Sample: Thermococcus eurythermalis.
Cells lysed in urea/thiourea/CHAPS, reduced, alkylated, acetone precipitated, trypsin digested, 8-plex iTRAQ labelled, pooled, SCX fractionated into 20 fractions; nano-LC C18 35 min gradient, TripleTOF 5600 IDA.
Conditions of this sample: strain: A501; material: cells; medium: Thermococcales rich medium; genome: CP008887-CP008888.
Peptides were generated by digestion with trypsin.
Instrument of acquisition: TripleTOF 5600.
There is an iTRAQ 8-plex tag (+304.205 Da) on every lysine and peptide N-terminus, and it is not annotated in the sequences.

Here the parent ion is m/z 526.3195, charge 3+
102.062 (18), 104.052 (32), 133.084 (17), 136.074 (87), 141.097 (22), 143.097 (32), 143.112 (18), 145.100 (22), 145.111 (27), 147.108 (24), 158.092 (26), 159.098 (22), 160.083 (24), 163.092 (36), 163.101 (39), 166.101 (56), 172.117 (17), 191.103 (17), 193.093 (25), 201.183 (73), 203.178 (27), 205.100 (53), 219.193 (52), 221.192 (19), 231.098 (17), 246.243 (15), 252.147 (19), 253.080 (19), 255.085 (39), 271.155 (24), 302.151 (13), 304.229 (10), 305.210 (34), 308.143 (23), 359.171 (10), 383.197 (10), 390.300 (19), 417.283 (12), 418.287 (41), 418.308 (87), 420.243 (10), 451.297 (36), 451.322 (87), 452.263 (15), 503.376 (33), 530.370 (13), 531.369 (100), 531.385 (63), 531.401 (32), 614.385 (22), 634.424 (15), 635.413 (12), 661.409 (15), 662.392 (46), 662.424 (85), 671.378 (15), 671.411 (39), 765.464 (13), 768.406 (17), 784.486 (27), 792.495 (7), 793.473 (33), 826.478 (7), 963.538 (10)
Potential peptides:
  LLMMLGYK [very strong, 99%]
Mods: only the fixed ones | Intensity explained: 31% | Bonds covered: 7 of 7 | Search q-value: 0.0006 | Taxon: Thermococcus eurythermalis | Precursor neutral mass: 1575.937 Da | Order not fixed by the main ion series: none
Explained peaks: 104.05: imm(M), 136.07: imm(Y), 390.30: a1, 418.31: b1, 451.32: y1, 531.39: b2, 614.39: y2, 634.42: a3, 662.42: b3, 671.41: y3, 784.49: y4, 793.47: b4